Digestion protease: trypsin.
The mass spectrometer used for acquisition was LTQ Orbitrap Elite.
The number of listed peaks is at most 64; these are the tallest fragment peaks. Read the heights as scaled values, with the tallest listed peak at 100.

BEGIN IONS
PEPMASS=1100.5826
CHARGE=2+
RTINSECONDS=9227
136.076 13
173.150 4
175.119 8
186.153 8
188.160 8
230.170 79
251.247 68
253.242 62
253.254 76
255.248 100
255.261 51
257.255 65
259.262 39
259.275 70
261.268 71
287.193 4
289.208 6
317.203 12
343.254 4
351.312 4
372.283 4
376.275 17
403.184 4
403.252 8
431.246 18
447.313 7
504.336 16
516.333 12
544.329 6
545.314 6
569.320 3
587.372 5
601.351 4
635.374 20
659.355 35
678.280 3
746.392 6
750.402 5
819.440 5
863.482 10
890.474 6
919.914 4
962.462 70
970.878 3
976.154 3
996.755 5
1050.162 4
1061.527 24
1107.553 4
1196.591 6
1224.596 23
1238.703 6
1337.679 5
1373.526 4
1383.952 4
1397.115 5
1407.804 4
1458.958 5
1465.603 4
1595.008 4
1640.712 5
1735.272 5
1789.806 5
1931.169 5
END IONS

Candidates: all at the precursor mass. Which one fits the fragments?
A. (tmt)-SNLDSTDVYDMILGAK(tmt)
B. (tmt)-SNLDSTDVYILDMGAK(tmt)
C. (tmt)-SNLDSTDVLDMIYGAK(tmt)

Answer: B
Number of matched b and y ions: 12 for A, 16 for B and 11 for C.

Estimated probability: 99%
Marked peaks: 136.076 = immonium Y; 230.170 = intact tag; 289.208 = a1+; 317.203 = b1+; 376.275 = y1+; 403.184 = int STDV; 403.252 = a2+; 431.246 = b2+; 447.313 = y2+; 504.336 = y3+; 516.333 = a3+; 544.329 = b3+; 635.374 = y4+; 659.355 = b4+; 746.392 = b5+; 750.402 = y5+; 863.482 = y6+; 962.462 = b7+; 1061.527 = b8+; 1224.596 = b9+; 1238.703 = y9+; 1337.679 = b10+